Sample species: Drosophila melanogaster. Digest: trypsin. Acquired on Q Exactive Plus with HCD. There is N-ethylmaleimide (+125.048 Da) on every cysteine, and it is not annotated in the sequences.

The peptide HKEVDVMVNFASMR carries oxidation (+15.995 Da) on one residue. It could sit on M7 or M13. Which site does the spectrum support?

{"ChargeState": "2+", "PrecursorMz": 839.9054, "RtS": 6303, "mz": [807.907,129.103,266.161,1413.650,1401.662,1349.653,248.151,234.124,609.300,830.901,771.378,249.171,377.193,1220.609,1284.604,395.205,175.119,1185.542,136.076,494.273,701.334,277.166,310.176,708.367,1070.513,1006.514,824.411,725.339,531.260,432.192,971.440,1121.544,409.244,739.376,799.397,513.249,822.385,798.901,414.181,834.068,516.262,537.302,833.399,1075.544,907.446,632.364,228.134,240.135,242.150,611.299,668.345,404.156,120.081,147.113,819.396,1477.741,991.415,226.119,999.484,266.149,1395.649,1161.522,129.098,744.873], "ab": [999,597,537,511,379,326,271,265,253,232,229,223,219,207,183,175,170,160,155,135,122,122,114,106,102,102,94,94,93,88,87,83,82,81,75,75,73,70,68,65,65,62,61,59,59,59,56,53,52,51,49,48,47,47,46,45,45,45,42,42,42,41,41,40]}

Supporting ion data: y5+ at 611.299, y6+ at 725.339 and y7+ at 824.411. Fit: M7, not M13. site: M7 | peptide: HKEVDVM(ox)VNFASMR.

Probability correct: 0.99
Labelled peaks: 120.081 [immonium F]; 175.119 [y1+]; 248.151 [b2-H2O+]; 266.161 [b2+]; 377.193 [b3-H2O+]; 395.205 [b3+]; 494.273 [b4+]; 609.300 [b5+]; 611.299 [y5+]; 708.367 [b6+]; 725.339 [y6+]; 739.376 [y13-CH4SO++]; 771.378 [y13++]; 807.907 [precursor-CH4SO++]; 824.411 [y7+]; 830.901 [precursor-H2O++]; 907.446 [y8-CH4SO+]; 971.440 [y8+]; 1006.514 [y9-CH4SO+]; 1070.513 [y9+]; 1121.544 [y10-CH4SO+]; 1185.542 [y10+]; 1220.609 [y11-CH4SO+]; 1284.604 [y11+]; 1349.653 [y12-CH4SO+]; 1395.649 [y12-H2O+]; 1413.650 [y12+]; 1477.741 [y13-CH4SO+]